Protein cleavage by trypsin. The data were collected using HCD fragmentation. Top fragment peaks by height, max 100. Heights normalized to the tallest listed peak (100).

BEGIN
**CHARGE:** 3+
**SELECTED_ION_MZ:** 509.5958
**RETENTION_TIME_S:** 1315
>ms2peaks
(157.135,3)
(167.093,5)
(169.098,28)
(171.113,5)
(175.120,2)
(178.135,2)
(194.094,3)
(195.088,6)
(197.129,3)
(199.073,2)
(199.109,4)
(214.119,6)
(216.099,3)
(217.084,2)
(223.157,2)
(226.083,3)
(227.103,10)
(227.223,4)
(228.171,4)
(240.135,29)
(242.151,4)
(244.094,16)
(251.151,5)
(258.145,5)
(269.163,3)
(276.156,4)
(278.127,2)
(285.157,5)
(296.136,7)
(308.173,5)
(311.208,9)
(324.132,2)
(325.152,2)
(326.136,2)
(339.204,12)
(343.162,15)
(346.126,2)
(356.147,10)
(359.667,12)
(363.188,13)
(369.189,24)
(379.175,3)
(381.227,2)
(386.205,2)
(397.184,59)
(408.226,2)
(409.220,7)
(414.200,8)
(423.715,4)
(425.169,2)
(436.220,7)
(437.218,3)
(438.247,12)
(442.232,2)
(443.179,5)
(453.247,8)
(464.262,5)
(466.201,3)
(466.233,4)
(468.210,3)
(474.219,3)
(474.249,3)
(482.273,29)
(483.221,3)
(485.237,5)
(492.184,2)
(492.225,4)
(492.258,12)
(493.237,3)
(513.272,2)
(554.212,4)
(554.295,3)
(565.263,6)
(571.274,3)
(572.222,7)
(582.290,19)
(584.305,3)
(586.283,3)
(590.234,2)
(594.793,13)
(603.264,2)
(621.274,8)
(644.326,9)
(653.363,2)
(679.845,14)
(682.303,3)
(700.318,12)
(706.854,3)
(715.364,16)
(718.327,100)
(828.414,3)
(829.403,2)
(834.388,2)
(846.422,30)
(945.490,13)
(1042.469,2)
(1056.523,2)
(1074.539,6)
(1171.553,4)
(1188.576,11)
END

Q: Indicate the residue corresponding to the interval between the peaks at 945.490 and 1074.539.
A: Subtraction gives 129.049, which matches the residue mass of glutamate (E) (129.043).

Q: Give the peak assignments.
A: 718.327 -> y6; 846.422 -> y7; 240.135 -> b3; 169.098 -> b2; 582.290 -> b6; 715.364 -> y13 2+; 244.094 -> int NE; 343.162 -> int VNE; 679.845 -> y12 2+; 945.490 -> y8; 363.188 -> y3; 594.793 -> y10 2+; 359.667 -> y6 2+; 339.204 -> b4; 700.318 -> y6-H2O; 1188.576 -> y10; 356.147 -> int PEE; 227.103 -> int PE; 644.326 -> y11 2+; 311.208 -> a4; 414.200 -> int AVNE; 621.274 -> y5; 453.247 -> b5; 572.222 -> int PEESE; 436.220 -> b5-NH3; 565.263 -> b6-NH3; 214.119 -> int VN; 1074.539 -> y9; 171.113 -> int AV; 258.145 -> y2-H2O; 285.157 -> int AVN; 443.179 -> int PEES; 242.151 -> int AAV; 423.715 -> y7 2+; 228.171 -> int VK; 199.109 -> int PE-CO; 276.156 -> y2; 1171.553 -> y10-NH3; 216.099 -> int NE-CO; 226.083 -> int NE-H2O; 828.414 -> y7-H2O; 474.219 -> y4-H2O; 586.283 -> y10-NH3 2+; 554.295 -> a6; 706.854 -> y13-NH3 2+; 325.152 -> int VNE-H2O; 603.264 -> y5-H2O; 199.073 -> int ES-H2O; 1056.523 -> y9-H2O; 217.084 -> int ES; 442.232 -> int VNEV; 346.126 -> int EES; 829.403 -> y7-NH3

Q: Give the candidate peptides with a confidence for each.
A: PAAVNEVKPEESEK
Estimated confidence: secure, 99%

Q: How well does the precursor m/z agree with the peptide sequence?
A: Since the calculated m/z is 509.5947, the error works out to +2.1 ppm.